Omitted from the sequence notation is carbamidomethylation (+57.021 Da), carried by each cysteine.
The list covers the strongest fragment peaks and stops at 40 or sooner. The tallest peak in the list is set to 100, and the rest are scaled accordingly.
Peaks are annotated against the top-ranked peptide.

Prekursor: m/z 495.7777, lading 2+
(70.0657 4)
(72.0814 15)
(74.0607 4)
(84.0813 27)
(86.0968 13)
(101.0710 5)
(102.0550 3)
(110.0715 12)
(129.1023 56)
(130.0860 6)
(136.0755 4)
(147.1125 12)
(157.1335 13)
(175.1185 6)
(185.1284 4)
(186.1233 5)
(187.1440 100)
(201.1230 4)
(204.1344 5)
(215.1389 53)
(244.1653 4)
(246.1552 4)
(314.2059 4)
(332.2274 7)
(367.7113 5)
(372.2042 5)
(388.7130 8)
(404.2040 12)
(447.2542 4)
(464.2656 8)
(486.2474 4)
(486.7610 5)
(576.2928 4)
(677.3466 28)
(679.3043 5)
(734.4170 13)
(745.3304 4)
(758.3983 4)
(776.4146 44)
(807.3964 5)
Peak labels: 147.11 (y1), 332.23 (y3), 447.25 (y4), 576.29 (y5), 677.35 (y6), 776.41 (y7), 388.71 (y7^2), 215.14 (b2), 314.21 (b3), 129.10 (y1-18), 130.09 (y1-17), 758.40 (y7-18), 74.06 (a1), 187.14 (a2), 186.12 (GK internal), 201.12 (VT internal), 72.08 (Imm-V), 84.08 (Imm-K-17), 86.10 (Imm-L/I), 102.06 (Imm-E)
Leading candidate: TLVTEDGKK [98%]
Elemental formula: C42H75N11O16
Calculated monoisotopic mass: 989.5393 Da
Neutral mass: 989.541 Da
Order not fixed by the main ion series: T1-L2, G7-K8

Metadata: Protein cleavage by trypsin.